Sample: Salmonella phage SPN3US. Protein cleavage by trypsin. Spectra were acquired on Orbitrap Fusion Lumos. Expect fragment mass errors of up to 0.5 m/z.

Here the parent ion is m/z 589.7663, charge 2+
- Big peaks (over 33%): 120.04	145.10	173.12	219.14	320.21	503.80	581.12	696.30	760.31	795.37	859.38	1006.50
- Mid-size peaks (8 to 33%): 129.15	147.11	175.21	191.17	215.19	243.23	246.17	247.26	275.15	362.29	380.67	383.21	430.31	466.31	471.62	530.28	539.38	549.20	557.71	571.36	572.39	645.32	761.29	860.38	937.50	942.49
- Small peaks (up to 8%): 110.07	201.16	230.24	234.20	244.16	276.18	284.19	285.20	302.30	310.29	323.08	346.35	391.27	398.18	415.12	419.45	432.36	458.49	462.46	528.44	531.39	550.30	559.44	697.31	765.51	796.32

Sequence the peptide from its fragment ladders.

Precursor: m/z 589.7663; charge: 2+; neutral mass: 1177.518 Da.

Reading from the C-terminal end, the y series starts at water plus a proton (19.018):
y1 175.21: +156.19 = R
y2 246.17: +70.96 = A
y3 383.21: +137.04 = H
y4 530.28: +147.07 = possibly F, or M(+15.99)
y5 645.32: +115.04 = D
y6 760.31: +114.99 = D
y7 859.38: +99.07 = V
y8 1006.50: +147.12 = F
Remainder from the last y ion to MH+: 172.03 = a gap that fits A + T, or D + G (order open)

For the b series, read from the N-terminus and start from a proton (1.007):
b2 173.12: +172.11 = a gap that fits A + T, or D + G (order open)
b3 320.21: +147.09 = F
b ion 796.32: +476.11 = unidentified residues
(MH+ - H2O) less the final b ion: 364.19 = unidentified residues

What the steps support is (172.11 Da)FVDD(147.07 Da)HAR; they leave the rest open.

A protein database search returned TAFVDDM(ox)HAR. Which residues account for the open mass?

The gap of 172.11 is TA, calculated 172.085.
The gap of 147.07 is M(ox), calculated 147.035.
Whole peptide: calculated 1177.519 Da, measured 1177.518.

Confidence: 99%
Ions assigned: {"110.07": "immonium H", "120.04": "immonium F", "145.10": "a(2)", "173.12": "b(2)", "175.21": "y(1)", "246.17": "y(2)", "302.30": "b(3)-H2O", "320.21": "b(3)", "323.08": "y(5)²⁺", "380.67": "y(6)²⁺", "383.21": "y(3)", "391.27": "a(4)", "430.31": "y(7)²⁺", "503.80": "y(8)²⁺", "530.28": "y(4)", "531.39": "y(4) 13C", "539.38": "y(9)²⁺", "581.12": "parent-H2O²⁺", "645.32": "y(5)", "760.31": "y(6)", "761.29": "y(6) 13C", "796.32": "b(7)", "859.38": "y(7)", "860.38": "y(7) 13C", "1006.50": "y(8)"}